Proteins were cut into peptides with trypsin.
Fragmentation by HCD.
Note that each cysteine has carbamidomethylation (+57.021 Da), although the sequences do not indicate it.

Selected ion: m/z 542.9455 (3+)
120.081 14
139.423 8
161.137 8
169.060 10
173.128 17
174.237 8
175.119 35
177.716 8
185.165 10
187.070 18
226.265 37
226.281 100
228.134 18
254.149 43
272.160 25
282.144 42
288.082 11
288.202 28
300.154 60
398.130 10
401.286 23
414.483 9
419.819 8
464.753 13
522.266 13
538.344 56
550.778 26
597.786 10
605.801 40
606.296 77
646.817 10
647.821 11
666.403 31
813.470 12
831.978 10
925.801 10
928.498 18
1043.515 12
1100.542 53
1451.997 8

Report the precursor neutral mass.
The expression (m/z − 1.00728) × 3 evaluates to 1625.815 Da.

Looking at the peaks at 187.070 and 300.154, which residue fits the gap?
Subtraction gives 113.084, which matches the residue mass of leucine or isoleucine (L/I) (113.084).

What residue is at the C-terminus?
R (arginine).

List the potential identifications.
(+42.01)-GSLVQGDDFQHILR
Assignment confidence: almost certain

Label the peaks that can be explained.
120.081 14 F immonium
139.423 8 ?
161.137 8 ?
169.060 10 b2-H2O
173.128 17 ?
174.237 8 ?
175.119 35 y1
177.716 8 ?
185.165 10 ?
187.070 18 b2
226.265 37 ?
226.281 100 ?
228.134 18 internal VQ
254.149 43 ?
272.160 25 a3
282.144 42 b3-H2O
288.082 11 internal GDD
288.202 28 y2
300.154 60 b3
398.130 10 ?
401.286 23 y3
414.483 9 ?
419.819 8 ?
464.753 13 y7++
522.266 13 y8++
538.344 56 y4
550.778 26 y9++
597.786 10 ?
605.801 40 y10-H2O++
606.296 77 y10-NH3++
646.817 10 ?
647.821 11 ?
666.403 31 y5
813.470 12 y6
831.978 10 ?
925.801 10 ?
928.498 18 y7
1043.515 12 y8
1100.542 53 y9
1451.997 8 ?

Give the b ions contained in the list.
b2 and b3.

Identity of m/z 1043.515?
At m/z 1043.515: y8, corresponding to the last 8 residues (DDFQHILR), charge 1+.

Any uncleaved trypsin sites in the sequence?
It has none.

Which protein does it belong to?
Small ribosomal subunit protein uS13 (RPS18, P49202, Chlamydomonas reinhardtii), residues 2 to 15; it is shared, with other genes numbering 1.